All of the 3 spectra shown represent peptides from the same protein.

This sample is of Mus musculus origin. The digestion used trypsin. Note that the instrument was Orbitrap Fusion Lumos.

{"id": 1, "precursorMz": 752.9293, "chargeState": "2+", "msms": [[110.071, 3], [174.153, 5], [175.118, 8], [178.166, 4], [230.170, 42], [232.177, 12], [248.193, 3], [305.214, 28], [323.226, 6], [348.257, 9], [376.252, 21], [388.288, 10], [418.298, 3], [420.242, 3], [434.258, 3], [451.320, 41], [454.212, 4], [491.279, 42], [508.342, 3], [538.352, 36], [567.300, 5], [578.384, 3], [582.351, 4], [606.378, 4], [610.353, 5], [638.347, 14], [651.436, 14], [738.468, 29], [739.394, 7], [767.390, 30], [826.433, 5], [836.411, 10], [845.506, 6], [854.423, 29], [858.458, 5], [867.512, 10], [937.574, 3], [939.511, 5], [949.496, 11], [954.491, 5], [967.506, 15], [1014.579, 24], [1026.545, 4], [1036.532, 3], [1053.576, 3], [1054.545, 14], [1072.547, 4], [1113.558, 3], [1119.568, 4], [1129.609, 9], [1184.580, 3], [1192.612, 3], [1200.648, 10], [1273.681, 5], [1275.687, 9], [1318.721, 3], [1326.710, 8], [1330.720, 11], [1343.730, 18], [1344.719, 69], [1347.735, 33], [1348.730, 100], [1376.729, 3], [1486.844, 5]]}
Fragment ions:
- 305.214: tag ion
- 348.257: a1
- 376.252: b1
- 434.258: y5(2+)
- 451.320: y1
- 491.279: b2
- 538.352: y2
- 610.353: a3
- 638.347: b3
- 651.436: y3
- 738.468: y4
- 739.394: a4
- 767.390: b4
- 826.433: a5
- 836.411: b5-H2O
- 854.423: b5
- 867.512: y5
- 939.511: a6
- 949.496: b6-H2O
- 967.506: b6
- 1014.579: y6
- 1026.545: a7
- 1036.532: b7-H2O
- 1054.545: b7
- 1129.609: y7
Potential peptides:
- (+304.21)-ADFESLSK(+304.21): near certain

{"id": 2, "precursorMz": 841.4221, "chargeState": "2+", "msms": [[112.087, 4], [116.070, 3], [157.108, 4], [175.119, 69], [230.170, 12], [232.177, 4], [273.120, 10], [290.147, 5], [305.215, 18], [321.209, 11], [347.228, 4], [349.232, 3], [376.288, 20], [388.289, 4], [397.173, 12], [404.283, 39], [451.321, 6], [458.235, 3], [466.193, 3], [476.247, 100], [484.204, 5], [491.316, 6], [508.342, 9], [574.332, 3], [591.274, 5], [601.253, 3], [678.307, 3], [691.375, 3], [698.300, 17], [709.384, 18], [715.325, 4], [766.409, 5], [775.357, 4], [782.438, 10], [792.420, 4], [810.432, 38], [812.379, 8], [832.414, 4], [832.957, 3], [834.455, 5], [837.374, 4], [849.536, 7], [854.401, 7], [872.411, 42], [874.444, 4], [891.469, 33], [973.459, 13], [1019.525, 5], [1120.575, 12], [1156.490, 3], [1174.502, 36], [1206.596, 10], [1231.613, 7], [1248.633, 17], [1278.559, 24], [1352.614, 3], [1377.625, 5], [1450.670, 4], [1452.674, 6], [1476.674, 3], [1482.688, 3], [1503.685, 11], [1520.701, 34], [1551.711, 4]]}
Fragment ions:
- 112.087: immonium R-NH3
- 157.108: y1-H2O
- 175.119: y1
- 273.120: y2-NH3
- 290.147: y2
- 305.215: tag ion
- 376.288: a1
- 397.173: int(PPSD)
- 404.283: b1
- 458.235: y4-H2O
- 476.247: y4
- 484.204: int(PPSDS)
- 491.316: b2
- 591.274: y5
- 678.307: y6
- 691.375: b3-H2O
- 709.384: b3
- 775.357: y7
- 782.438: a4
- 792.420: b4-H2O
- 810.432: b4
- 832.414: p-H2O(2+)
- 854.401: y8-H2O
- 872.411: y8
- 973.459: y9
- 1174.502: y10-NH3
- 1206.596: b8
- 1278.559: y11
Potential peptides:
- (+304.21)-VSW(+31.99)TPPSDSVDR: very likely

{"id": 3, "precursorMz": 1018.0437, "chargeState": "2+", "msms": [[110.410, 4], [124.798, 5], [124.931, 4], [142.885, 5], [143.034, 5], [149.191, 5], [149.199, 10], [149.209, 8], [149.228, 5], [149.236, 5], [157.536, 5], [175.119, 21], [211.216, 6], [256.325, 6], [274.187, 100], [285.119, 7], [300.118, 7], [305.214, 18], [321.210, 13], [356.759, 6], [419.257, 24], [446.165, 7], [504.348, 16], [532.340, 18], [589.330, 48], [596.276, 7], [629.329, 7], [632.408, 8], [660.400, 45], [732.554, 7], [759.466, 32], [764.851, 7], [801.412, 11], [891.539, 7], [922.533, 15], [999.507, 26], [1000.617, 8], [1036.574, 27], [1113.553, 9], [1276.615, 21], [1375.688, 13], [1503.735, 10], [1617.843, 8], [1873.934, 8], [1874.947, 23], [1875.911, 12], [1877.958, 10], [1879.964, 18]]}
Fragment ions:
- 175.119: y1
- 274.187: y2
- 300.118: int(PN(+0.98)S)
- 305.214: tag ion
- 419.257: b1
- 504.348: a2
- 532.340: b2
- 589.330: y5
- 632.408: a3
- 660.400: b3
- 759.466: b4
- 801.412: y7
- 922.533: b5
- 999.507: y9
- 1036.574: b6
- 1113.553: y10
- 1276.615: y11
- 1375.688: y12
- 1503.735: y13
Potential peptides:
- (+304.21)-NIQVYNPTPN(+0.98)SLDVR: near certain

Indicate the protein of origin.
Collagen alpha-1(XII) chain (Col12a1, Q60847).